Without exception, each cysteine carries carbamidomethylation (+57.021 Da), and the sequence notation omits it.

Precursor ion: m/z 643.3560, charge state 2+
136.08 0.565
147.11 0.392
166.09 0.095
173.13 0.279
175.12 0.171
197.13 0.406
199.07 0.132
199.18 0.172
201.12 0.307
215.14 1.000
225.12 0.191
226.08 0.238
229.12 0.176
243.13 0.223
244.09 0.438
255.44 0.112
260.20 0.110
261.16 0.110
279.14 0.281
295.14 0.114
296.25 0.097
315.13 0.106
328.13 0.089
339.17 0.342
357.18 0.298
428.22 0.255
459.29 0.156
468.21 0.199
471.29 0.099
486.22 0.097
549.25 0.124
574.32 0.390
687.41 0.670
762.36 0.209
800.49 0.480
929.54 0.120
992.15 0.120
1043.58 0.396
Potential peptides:
  EINELIDQAIK	high
Modifications: none
Molecular formula: C56H96N14O20
Calculated monoisotopic mass: 1284.6925 Da
Precursor error: +3.8 ppm
Share of listed intensity explained: 67%
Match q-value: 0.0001
Neutral mass: 1284.697 Da
Ions assigned:
147.11,y1
260.20,y2
459.29,y4
574.32,y5
687.41,y6
800.49,y7
929.54,y8
1043.58,y9
243.13,b2
357.18,b3
486.22,b4
225.12,b2-H2O
339.17,b3-H2O
468.21,b4-H2O
215.14,a2
201.12,int ID-CO
226.08,int NE-H2O
229.12,int ID
244.09,int NE
315.13,int DQA
428.22,int IDQA

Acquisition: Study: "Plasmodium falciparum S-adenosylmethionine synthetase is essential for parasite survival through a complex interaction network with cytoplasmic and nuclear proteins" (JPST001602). The study characterises S-adenosylmethionine synthetase (PfSAMS) of Plasmodium falciparum with a conditional knockdown and proximity-dependent biotin identification (BioID). Parasite lines expressing PfSAMS fused to GFP-BirA were biotin-labelled, and biotinylated proteins from schizonts or gametocytes were enriched on streptavidin and compared with controls to define the PfSAMS interaction network. Conditions of this sample: organism: Plasmodium falciparum; strain: NF54; extract: streptavidin pull-down of biotinylated proteins; method: nanoLC-MS/MS Orbitrap Exploris 480 DDA positive mode. The sample was digested using trypsin. Peptides were fragmented with HCD.